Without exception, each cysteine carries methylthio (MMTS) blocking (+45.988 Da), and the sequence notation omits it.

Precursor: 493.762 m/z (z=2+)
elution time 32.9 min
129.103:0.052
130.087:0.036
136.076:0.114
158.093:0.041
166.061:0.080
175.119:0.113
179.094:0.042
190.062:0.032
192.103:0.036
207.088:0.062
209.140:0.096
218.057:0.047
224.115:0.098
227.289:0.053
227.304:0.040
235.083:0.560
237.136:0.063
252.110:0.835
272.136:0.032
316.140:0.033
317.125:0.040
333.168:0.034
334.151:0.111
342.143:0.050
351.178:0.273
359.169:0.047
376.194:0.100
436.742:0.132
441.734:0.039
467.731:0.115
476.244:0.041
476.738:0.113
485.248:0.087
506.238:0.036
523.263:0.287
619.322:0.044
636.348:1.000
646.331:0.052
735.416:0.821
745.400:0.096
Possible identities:
1) HNVYGLQR: 75%
2) NHVYGLQR: 5%
Two adjacent residues could be the other way round.
Observed mass: 985.509 Da
Labelled peaks for the leading candidate: {"y1 +R": 175.12, "y5": 636.35, "y6 +V": 735.42, "b2 +HN": 252.11, "b3 +V": 351.18, "y1-17": 158.09, "y5-17": 619.32, "b2-17": 235.08, "b3-18": 333.17, "b3-17": 334.15, "a2": 224.12, "precursor-17^2": 485.25, "Imm-Y": 136.08}

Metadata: In terms of species, the sample is from Arabidopsis thaliana. Experimental condition: strain: Col-0; material: seedlings, 7-day-old; extract: streptavidin pull-down of biotinylated proteins, on-bead trypsin digest. The peptides come from proteins digested with trypsin. Instrument: Orbitrap Exploris 480 (fragmentation by HCD).